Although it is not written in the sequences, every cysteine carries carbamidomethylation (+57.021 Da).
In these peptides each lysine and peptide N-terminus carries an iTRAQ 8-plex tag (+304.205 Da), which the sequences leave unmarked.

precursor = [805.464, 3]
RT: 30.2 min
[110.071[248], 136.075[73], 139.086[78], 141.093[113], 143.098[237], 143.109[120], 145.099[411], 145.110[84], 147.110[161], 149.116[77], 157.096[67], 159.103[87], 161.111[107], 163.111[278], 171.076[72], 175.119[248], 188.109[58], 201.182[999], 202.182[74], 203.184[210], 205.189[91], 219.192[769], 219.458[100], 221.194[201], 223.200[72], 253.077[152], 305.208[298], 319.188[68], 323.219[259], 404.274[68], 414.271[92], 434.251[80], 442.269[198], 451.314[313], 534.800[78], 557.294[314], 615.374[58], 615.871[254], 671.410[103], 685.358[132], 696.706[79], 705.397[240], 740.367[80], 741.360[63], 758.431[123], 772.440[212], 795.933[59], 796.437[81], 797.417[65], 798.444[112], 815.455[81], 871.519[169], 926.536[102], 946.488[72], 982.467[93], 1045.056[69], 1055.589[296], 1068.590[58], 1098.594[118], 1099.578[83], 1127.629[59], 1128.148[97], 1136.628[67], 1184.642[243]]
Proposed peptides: {"HDQLKPTDLSGYK": "very high, 99%"}
Mods: only the fixed ones
Molecular formula: C87[13C]21H176N27[15N]3O31
Calculated mass: 2413.3733 Da
Share of listed intensity explained: 25%
Cleavages seen: 9 of 12
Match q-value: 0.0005
Specificity: one end was not made by the enzyme
Order not fixed by the main ion series: P6-D8, G11-Y12
Fragment ions:
b2 557.294
y1 451.314
b5++ 615.871
imm H 110.071
y8 1184.642
b8++ 772.440
b1 442.269
y5 871.519
b3 685.358
y4 758.431
b4 798.444
y3 671.410
a1 414.271
imm Y 136.075

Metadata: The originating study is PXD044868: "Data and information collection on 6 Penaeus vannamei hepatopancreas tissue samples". The sample was sourced from Penaeus vannamei. Sample details: material: hepatopancreas; treatment: white spot syndrome virus infection; time: 12 h post infection. Digested with trypsin. MS used: Q Exactive HF.